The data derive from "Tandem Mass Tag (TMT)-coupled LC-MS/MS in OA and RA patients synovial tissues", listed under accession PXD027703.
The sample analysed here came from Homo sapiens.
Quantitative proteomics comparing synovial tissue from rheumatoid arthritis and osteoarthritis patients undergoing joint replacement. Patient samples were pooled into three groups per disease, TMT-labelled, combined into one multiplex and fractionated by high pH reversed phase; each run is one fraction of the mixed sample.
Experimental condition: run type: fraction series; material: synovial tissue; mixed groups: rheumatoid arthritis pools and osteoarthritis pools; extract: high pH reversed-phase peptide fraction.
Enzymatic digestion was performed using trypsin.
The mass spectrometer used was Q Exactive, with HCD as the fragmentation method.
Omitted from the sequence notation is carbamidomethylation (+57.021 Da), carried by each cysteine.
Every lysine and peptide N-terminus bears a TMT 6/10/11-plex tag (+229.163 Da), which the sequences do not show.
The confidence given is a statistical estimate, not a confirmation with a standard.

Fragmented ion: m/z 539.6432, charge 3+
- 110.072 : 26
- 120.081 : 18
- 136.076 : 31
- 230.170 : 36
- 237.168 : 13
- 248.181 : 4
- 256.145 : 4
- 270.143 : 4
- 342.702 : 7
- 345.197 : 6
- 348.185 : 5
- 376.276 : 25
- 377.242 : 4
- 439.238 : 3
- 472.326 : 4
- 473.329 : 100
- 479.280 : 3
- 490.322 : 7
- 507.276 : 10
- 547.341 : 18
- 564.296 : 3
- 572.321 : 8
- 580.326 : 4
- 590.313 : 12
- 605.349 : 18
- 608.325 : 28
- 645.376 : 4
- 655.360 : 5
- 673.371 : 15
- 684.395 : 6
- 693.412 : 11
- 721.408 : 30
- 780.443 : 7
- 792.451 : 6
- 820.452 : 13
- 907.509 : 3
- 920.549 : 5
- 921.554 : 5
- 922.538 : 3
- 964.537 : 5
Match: DINTFIHGNK
Posterior probability: 99%
Mods: only the fixed ones; Chemical formula: C67[13C]8H119N17[15N]2O20; Calculated mass: 1615.9088 Da; Precursor mass error: -0.6 ppm; Bond coverage: 9 of 9; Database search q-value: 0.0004; From protein: Angiogenin (ANG, P03950); Position in protein: 65-74; Neutral mass: 1615.908 Da; Stretches of unproven order: none
What each peak is: immonium H at 110.072, immonium F at 120.081, whole tag at 230.170, y4^2 at 342.702, b1 at 345.197, y1 at 376.276, y2 at 490.322, y3 at 547.341, b8^2 at 564.296, b3 at 572.321, y8^2 at 580.326, a4 at 645.376, b4-H2O at 655.360, b4 at 673.371, y4 at 684.395, b5 at 820.452